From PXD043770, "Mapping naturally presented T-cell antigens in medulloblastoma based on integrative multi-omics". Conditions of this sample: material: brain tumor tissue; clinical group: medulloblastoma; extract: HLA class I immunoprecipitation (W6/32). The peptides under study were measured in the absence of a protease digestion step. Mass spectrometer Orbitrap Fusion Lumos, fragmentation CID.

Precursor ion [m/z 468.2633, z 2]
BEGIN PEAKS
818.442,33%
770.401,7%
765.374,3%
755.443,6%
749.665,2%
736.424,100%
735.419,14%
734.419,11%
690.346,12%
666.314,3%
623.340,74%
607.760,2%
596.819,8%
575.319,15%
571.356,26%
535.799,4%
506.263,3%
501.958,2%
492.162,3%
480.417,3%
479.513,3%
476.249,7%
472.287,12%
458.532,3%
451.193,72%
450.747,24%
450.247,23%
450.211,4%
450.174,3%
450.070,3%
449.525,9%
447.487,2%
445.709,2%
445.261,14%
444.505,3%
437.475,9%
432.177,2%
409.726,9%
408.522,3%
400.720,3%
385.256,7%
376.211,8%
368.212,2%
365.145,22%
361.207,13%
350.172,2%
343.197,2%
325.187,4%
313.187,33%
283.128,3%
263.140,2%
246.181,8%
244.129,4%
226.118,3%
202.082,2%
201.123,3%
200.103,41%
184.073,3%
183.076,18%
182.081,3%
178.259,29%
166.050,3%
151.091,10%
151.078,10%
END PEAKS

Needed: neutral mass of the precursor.
The expression (m/z − 1.00728) × 2 evaluates to 934.512 Da.

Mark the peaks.
183.076 -> b2-NH3, 200.103 -> b2, 244.129 -> int. DK, 246.181 -> y2, 263.140 -> int. YV, 313.187 -> b3, 343.197 -> y3-H2O, 361.207 -> y3, 400.720 -> b7-H2O++, 409.726 -> b7++, 476.249 -> b4, 506.263 -> int. YVDK, 575.319 -> b5, 623.340 -> y5, 690.346 -> b6, 736.424 -> y6, 818.442 -> b7

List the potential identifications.
  AQIYVDKV: 0.99
Likely interfering peptide: NSYVSPRI [z=2] - 202.082 -> b2, 365.145 -> b3, 385.256 -> y3, 472.287 -> y4, 571.356 -> y5, 734.419 -> y6